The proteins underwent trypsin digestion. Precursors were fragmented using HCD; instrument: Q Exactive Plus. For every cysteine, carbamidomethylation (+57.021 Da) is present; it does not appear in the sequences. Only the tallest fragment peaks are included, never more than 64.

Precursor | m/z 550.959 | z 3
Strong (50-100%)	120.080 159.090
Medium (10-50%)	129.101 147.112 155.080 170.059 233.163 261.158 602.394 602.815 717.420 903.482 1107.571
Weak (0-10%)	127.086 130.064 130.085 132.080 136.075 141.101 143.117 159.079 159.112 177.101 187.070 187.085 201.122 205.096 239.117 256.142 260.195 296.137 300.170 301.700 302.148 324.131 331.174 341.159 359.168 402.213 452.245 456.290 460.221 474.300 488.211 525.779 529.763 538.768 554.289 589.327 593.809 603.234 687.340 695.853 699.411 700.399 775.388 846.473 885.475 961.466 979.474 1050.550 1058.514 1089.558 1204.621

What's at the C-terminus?
The residue is lysine (K).

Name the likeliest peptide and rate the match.
1. FLWPGFGEN(+0.98)SRVLK: high, 99%

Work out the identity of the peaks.
120.080 → Imm-F
127.086 → PG-CO internal
129.101 → y1-H2O
130.085 → y1-NH3
147.112 → y1
155.080 → PG internal
159.090 → Imm-W
177.101 → GF-CO internal
187.070 → GE internal
205.096 → GF internal
233.163 → a2
260.195 → y2
261.158 → b2
300.170 → LW internal
301.700 → y5(2+)
302.148 → PGF internal
341.159 → WPG internal
359.168 → PGFG internal
402.213 → y11(3+)
452.245 → y8(2+)
456.290 → SRVL internal
488.211 → PGFGE internal
525.779 → y9(2+)
554.289 → y10(2+)
593.809 → y11-H2O(2+)
602.394 → y5
602.815 → y11(2+)
603.234 → PGFGEN(+0.98) internal
695.853 → y12(2+)
699.411 → y6-H2O
700.399 → y6-NH3
717.420 → y6
885.475 → y8-H2O
903.482 → y8
1050.550 → y9
1089.558 → y10-H2O
1107.571 → y10
1204.621 → y11